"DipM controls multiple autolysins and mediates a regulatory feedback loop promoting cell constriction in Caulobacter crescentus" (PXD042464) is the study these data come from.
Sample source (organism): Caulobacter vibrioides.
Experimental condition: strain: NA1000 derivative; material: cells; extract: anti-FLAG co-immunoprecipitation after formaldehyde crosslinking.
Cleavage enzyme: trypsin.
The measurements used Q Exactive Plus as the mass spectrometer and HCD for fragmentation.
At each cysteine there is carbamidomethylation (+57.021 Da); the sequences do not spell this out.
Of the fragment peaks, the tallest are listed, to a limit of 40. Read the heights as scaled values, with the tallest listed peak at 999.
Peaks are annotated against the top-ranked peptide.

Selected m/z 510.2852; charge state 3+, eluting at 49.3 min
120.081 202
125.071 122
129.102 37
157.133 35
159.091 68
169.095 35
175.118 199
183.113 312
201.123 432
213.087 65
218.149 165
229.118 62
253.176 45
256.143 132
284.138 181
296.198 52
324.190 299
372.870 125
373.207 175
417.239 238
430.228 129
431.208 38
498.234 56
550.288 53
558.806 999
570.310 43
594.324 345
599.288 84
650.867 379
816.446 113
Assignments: {"immonium F": 120.081, "immonium W": 159.091, "AP internal": 169.095, "y1": 175.118, "a2": 201.123, "b2": 229.118, "PW-28 internal": 256.143, "PW internal": 284.138, "b3-18": 324.190, "y7^2+": 417.239, "PWF internal": 431.208, "y9-17^2+": 550.288, "y9^2+": 558.806, "y5-17": 570.310, "y10^2+": 594.324, "y11^2+": 650.867, "y7-17": 816.446}
Peptide call: EVLAPWFVAANRR (high)
Modifications: none
Elemental formula: C71H109N21O17
Monoisotopic mass: 1527.8310 Da
Precursor error: +1.8 ppm
Matched intensity: 73%
Precursor neutral mass: 1527.834 Da
Residues the ladder does not order: E1-V2, P5-W6, F7-R12